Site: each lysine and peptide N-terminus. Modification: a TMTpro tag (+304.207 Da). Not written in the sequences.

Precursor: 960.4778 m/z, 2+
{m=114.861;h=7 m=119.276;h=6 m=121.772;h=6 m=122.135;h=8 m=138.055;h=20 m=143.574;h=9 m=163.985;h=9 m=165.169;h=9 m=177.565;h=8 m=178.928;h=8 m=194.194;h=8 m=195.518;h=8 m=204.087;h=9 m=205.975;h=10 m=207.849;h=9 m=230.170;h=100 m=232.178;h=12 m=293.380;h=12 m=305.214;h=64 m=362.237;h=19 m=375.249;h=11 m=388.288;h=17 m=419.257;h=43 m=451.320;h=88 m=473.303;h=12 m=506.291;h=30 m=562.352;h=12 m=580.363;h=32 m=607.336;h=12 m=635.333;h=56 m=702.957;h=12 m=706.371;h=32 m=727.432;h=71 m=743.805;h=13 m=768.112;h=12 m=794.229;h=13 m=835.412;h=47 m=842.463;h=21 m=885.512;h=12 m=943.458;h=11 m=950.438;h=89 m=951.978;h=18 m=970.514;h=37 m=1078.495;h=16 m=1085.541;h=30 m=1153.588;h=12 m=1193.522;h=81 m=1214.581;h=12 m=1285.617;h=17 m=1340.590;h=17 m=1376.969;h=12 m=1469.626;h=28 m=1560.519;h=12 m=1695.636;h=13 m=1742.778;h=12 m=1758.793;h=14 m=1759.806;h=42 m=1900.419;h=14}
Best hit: NSEAEDQDFEK, secure, 99%
Molecular formula: C69[13C]14H128N16[15N]4O31; Calculated monoisotopic mass: 1918.9405 Da; Precursor mass error: +0.3 ppm; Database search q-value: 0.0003; From protein: Elongin-A (Eloa, Q8CB77); Measured neutral mass: 1918.941 Da; Residues the ladder does not order: none
Matched peaks:
* 305.214 = cleaved tag
* 419.257 = b1
* 451.320 = y1
* 506.291 = b2
* 562.352 = y2-H2O
* 580.363 = y2
* 607.336 = a3
* 635.333 = b3
* 706.371 = b4
* 727.432 = y3
* 835.412 = b5
* 842.463 = y4
* 950.438 = b6
* 970.514 = y5
* 1078.495 = b7
* 1085.541 = y6
* 1193.522 = b8
* 1214.581 = y7
* 1285.617 = y8
* 1340.590 = b9
* 1469.626 = b10

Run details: Sample species: Mus musculus. The sample: strain: C57BL/6J; genotype: wild type; mixed in run: ages 6, 15, 24 and 30 months. Proteolysis: trypsin. The instrument in this experiment was Orbitrap Fusion Lumos.